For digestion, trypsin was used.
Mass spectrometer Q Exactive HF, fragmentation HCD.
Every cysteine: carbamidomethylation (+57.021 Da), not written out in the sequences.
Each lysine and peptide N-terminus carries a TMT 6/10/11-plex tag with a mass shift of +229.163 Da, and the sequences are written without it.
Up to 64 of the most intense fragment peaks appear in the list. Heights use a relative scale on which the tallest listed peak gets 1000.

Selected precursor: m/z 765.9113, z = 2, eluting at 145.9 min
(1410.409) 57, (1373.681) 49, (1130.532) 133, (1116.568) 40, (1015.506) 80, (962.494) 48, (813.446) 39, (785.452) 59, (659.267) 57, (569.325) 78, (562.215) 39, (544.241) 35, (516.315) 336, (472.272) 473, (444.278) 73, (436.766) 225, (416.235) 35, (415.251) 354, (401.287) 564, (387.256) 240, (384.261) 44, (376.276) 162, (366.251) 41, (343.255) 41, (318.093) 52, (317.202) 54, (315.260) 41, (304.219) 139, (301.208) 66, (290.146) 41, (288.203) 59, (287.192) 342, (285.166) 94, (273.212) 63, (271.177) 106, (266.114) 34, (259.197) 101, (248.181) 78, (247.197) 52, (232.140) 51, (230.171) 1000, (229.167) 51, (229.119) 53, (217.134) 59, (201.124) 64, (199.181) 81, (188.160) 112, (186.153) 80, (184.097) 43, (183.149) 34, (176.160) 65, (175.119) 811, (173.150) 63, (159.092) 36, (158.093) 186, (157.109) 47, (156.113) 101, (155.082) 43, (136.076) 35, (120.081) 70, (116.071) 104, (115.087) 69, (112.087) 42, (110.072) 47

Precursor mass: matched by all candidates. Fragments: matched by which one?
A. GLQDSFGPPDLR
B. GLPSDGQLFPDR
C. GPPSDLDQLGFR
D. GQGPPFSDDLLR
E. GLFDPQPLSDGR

D, GQGPPFSDDLLR. The b and y ion matches total 3 for A, 3 for B, 2 for C, 13 for D and 3 for E.

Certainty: 99%
Peak labels: R-NH3 immonium at 112.09, F immonium at 120.08, int(GP) at 155.08, y(1)-H2O at 157.11, y(1)-NH3 at 158.09, y(1) at 175.12, int(DL-CO) at 201.12, int(DL) at 229.12, intact tag at 230.17, a(1) at 259.20, y(2)-NH3 at 271.18, b(1) at 287.19, y(2) at 288.20, int(SDD) at 318.09, y(3)-NH3 at 384.26, a(2) at 387.26, y(3) at 401.29, b(2) at 415.25, a(3) at 444.28, b(3) at 472.27, y(4) at 516.32, int(PPFSD) at 544.24, int(PFSDD) at 562.22, b(4) at 569.33, int(PPFSDD) at 659.27, a(6) at 785.45, b(6) at 813.45, y(8) at 962.49, b(8) at 1015.51, y(10) at 1116.57, b(9) at 1130.53